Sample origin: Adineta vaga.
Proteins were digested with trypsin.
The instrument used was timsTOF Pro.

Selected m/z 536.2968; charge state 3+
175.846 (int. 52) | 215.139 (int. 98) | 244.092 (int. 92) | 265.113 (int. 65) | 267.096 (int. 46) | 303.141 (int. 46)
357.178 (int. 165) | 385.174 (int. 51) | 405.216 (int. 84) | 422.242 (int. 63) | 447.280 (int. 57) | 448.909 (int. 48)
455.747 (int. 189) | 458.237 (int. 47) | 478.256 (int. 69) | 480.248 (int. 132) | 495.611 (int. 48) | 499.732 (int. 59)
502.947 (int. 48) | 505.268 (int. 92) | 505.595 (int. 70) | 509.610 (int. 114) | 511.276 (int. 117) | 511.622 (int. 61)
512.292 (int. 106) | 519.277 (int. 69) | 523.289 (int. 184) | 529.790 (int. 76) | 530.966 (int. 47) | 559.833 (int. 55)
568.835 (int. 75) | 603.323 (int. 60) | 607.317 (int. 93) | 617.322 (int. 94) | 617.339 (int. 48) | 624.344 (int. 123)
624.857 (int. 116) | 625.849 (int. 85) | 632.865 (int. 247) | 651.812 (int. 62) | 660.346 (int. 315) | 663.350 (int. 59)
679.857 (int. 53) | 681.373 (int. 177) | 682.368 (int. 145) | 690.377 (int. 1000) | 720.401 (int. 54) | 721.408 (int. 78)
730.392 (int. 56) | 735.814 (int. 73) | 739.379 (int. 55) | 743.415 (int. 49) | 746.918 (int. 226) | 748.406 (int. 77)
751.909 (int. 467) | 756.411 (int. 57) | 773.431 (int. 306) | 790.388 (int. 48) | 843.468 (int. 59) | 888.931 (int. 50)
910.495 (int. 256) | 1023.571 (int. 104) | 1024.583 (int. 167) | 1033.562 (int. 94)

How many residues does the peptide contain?
It has 13 residues.

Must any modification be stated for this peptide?
No, there is none to report.

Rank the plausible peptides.
- NLDQLIHLHTQFK [99%]

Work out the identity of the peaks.
244.092 → internal-DQ
357.178 → internal-LDQ
405.216 → y3-NH3
422.242 → y3
455.747 → y7++
512.292 → y8++
523.289 → y4
559.833 → y9-H2O++
568.835 → y9++
624.344 → y10-NH3++
632.865 → y10++
660.346 → y5
681.373 → y11-H2O++
690.377 → y11++
746.918 → y12++
756.411 → y6-NH3
773.431 → y6
910.495 → y7
1023.571 → y8